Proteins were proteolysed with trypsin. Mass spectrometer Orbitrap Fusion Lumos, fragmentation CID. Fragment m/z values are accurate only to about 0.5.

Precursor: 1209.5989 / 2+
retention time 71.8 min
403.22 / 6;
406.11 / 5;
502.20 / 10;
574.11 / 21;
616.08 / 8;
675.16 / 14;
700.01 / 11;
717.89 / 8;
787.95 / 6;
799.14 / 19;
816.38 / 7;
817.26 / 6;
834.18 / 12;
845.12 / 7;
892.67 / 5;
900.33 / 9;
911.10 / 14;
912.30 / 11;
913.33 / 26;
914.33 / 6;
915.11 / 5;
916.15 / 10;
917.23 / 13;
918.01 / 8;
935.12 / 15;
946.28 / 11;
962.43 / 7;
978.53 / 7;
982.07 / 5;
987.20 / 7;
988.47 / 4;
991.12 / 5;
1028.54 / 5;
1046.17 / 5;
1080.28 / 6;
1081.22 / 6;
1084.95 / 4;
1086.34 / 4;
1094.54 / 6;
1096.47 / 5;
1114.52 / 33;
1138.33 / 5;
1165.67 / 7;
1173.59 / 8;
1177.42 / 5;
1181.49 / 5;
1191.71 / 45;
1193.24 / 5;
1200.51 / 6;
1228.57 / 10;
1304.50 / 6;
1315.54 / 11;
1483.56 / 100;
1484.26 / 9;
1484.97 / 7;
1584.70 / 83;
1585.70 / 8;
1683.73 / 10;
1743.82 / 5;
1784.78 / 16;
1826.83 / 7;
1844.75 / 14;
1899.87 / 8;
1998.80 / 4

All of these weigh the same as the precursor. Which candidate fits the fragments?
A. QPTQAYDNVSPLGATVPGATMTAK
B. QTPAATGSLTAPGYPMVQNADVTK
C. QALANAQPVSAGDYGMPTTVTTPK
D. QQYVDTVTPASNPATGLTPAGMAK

The peptide is QQYVDTVTPASNPATGLTPAGMAK (D).

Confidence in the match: 0.99
Annotation:
m/z 1483.56: y16
m/z 1584.70: y17
m/z 1114.52: y12
m/z 574.11: y6
m/z 1784.78: y19
m/z 935.12: b8
m/z 1844.75: b18
m/z 675.16: y7
m/z 917.23: b8-H2O
m/z 834.18: b7
m/z 946.28: y10
m/z 1315.54: y14
m/z 502.20: b4-NH3
m/z 1683.73: y18
m/z 1228.57: y13
m/z 1899.87: y20
m/z 1585.70: y17 13C
m/z 616.08: b5-H2O
m/z 1173.59: b11-NH3
m/z 1826.83: b18-H2O
m/z 816.38: b7-H2O
m/z 845.12: y9
m/z 1200.51: p-H2O++
m/z 1304.50: b12
m/z 403.22: b3-NH3
m/z 406.11: y4
m/z 1743.82: b17
m/z 1096.47: y12-H2O
m/z 1998.80: y21
m/z 1086.34: b10-NH3